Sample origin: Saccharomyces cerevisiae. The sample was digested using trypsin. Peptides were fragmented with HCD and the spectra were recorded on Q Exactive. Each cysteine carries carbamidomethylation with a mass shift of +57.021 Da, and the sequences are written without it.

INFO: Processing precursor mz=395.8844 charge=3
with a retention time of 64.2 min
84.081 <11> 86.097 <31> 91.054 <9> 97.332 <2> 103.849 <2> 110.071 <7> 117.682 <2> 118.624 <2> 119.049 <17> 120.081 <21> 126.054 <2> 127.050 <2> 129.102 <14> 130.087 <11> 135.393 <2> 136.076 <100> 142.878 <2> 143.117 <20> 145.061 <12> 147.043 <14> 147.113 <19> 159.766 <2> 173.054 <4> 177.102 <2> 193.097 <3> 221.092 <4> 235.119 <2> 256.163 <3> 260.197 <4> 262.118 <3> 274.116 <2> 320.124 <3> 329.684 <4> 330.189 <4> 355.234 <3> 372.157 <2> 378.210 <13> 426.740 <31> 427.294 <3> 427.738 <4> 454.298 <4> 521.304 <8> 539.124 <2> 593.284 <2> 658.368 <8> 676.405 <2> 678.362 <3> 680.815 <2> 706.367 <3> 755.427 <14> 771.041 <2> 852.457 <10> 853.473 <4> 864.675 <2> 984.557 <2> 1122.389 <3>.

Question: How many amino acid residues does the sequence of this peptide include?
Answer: The peptide is 10 residues long.

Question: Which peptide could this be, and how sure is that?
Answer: YGLPPHFNIK - 99%

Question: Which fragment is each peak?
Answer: 147.113 y1 | 260.197 y2 | 521.304 y4 | 658.368 y5 | 329.684 y5 2+ | 755.427 y6 | 378.210 y6 2+ | 852.457 y7 | 426.740 y7 2+ | 221.092 b2 | 129.102 y1-H2O | 130.087 y1-NH3 | 193.097 a2 | 235.119 internal PH | 262.118 internal FN | 593.284 internal PPHFN | 706.367 internal PPHFNI | 84.081 Imm-K-NH3 | 86.097 Imm-L/I | 110.071 Imm-H | 120.081 Imm-F | 136.076 Imm-Y

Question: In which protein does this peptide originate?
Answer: V-type proton ATPase subunit C (VMA5, P31412), residues 319 to 328.

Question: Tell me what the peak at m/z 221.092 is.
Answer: m/z 221.092: b2, the first 2 residues (YG), charge 1+.